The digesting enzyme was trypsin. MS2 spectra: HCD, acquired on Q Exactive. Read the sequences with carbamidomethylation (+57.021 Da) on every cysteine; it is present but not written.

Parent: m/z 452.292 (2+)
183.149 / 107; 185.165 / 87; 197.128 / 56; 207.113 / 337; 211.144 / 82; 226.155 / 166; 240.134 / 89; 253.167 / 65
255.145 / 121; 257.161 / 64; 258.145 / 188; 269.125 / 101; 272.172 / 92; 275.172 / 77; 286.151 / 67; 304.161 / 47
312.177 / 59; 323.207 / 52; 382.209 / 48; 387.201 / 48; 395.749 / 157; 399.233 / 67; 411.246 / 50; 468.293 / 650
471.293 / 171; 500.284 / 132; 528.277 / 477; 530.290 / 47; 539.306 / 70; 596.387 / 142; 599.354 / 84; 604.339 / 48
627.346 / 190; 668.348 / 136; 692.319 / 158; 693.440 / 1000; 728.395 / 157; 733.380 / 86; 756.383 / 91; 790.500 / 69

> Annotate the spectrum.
[(272.172, "y2"), (468.293, "y4"), (596.387, "y5"), (693.440, "y6"), (790.500, "y7"), (395.749, "y7++"), (211.144, "b2"), (255.145, "y2-NH3"), (183.149, "a2"), (197.128, "int PV"), (226.155, "int PK"), (323.207, "int PPK")]

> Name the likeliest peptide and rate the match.
IPPKPVPR (confidence 0.99)
Apparently also in the isolation window: ERLEVEK, 2+, precursor 451.75. Ions: b2 286.151, b3 399.233, b4 528.277, b5 627.346, b6 756.383